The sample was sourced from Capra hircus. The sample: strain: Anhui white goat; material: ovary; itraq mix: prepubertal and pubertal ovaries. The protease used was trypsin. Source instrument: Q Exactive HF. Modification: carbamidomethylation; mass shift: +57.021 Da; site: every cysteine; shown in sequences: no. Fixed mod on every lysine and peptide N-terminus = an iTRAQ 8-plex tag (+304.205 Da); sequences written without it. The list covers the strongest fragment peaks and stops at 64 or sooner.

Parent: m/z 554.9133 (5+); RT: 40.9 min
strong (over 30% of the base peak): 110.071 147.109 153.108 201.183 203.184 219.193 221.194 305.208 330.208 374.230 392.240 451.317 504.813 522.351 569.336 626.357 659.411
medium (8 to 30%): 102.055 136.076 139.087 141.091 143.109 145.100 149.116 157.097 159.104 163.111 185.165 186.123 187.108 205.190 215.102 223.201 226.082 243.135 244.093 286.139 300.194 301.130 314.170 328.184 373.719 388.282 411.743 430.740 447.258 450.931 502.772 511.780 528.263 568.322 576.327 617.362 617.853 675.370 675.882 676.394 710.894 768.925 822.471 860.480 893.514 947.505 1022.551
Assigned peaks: y1 +K at 451.317, y2 +A at 522.351, y3 +H at 659.411, y3^2 at 330.208, y4 +Y at 822.471, y4^2 at 411.743, y5 +A at 893.514, y5^2 at 447.258, y6 +E at 1022.551, y6^2 at 511.780, y7^2 +L at 568.322, y8^2 +V at 617.853, y9^2 +D at 675.370, y10^2 +A at 710.894, b1 +S at 392.240, b3 +PS at 576.327, b4^2 +K at 504.813, b5^2 +E at 569.336, b6^2 +N at 626.357, b7^2 +V at 675.882, b9^2 +AD at 768.925, y6-H2O^2 at 502.772, b6-H2O^2 at 617.362, internal-DV-CO at 187.108, internal-DV at 215.102, internal-EN-H2O at 226.082, internal-LE at 243.135, internal-EN at 244.093, internal-VAD at 286.139, internal-YH at 301.130, internal-LEA at 314.170, internal-DVL at 328.184, E immonium at 102.055, H immonium at 110.071, Y immonium at 136.076, intact tag at 305.208
Likeliest peptide: SPSKENVADVLEAYHAK
Match confidence: confident, 99%
Other candidates: nothing close
Modifications: only the fixed ones | Matched intensity: 64% | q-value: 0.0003 | Source protein: 3-hydroxyisobutyryl-CoA hydrolase (HIBCH, A0A452FTN3) | Protein positions: 234-250 | Measured neutral mass: 2769.530 Da | Order taken from the database: P2-S3